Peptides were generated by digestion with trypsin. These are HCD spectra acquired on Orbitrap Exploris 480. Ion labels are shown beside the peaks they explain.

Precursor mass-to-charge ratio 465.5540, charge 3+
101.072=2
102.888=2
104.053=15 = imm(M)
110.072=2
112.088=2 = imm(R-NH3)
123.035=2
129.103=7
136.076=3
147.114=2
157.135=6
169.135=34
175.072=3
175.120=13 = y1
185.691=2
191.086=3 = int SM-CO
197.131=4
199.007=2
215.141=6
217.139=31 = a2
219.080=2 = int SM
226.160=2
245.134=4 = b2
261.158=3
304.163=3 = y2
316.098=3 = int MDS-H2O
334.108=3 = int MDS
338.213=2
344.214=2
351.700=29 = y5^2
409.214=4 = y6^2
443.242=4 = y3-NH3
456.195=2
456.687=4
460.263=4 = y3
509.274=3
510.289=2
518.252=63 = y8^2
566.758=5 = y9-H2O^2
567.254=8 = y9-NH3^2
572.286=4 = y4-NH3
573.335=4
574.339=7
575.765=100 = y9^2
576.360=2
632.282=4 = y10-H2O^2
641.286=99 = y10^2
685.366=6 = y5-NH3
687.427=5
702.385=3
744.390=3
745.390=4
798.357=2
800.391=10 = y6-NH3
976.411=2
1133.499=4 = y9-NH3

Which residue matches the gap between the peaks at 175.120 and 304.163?
The gap comes to 129.043. The residue that fits is glutamate (E), residue mass 129.043.

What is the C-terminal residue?
R (arginine).

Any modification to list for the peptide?
No modification to report.

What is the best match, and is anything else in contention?
IMDSMDLERER [99%]

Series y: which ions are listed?
y1, y2, y3, y5, y6, y8, y9 and y10.

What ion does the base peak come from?
Assignment for m/z 575.765: y9^2, i.e. the last 9 residues (DSMDLERER), charge 2+.